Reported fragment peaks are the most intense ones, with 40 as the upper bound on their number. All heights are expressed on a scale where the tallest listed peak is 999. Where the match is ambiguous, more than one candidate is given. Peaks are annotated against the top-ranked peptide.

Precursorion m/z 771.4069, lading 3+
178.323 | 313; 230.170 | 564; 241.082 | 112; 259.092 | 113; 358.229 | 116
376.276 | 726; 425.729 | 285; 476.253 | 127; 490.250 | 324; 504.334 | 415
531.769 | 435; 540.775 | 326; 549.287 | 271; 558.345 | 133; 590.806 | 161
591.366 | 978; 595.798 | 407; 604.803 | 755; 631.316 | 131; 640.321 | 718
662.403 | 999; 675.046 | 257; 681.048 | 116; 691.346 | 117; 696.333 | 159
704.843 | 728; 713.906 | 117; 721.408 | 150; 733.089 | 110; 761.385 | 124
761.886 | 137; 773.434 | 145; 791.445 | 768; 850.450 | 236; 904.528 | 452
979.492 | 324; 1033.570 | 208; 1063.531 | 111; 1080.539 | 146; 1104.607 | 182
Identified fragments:
m/z 376.276: y1 +K[TMT6plex]
m/z 504.334: y2 +Q
m/z 591.366: y3 +S
m/z 662.403: y4 +A
m/z 791.445: y5 +E
m/z 904.528: y6 +L
m/z 1033.570: y7 +E
m/z 1104.607: y8 +A
m/z 358.229: b1 +[TMT6plex]-Q
m/z 558.345: b2 +K[Lactyl]
m/z 721.408: b3 +Y
m/z 850.450: b4 +E
m/z 425.729: b4++
m/z 979.492: b5 +E
m/z 490.250: b5++
m/z 1080.539: b6 +T
m/z 540.775: b6++
m/z 604.803: b7++ +Q
m/z 640.321: b8++ +A
m/z 704.843: b9++ +E
m/z 761.385: b10++ +L
m/z 773.434: y5-H2O
m/z 531.769: b6-H2O++
m/z 595.798: b7-H2O++
m/z 631.316: b8-H2O++
m/z 696.333: b9-NH3++
m/z 241.082: int(EE-H2O)
m/z 259.092: int(EE)
m/z 230.170: intact tag
m/z 761.886: b10++ isotope
Best match: [TMT6plex]-QK[Lactyl]YEETQAELEASQK[TMT6plex]
Confidence: 0.75

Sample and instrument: Derived from Mus musculus. Experimental condition: strain: C57BL/6J; material: quadriceps muscle; extract: TiO2 phosphopeptide enrichment (acetyl-lysine flow-through); sex: male; mixed groups: young, aged, aged + Corylin, pooled reference. Digestion of the proteins employed trypsin. Mass spectrometer: Orbitrap Fusion Lumos.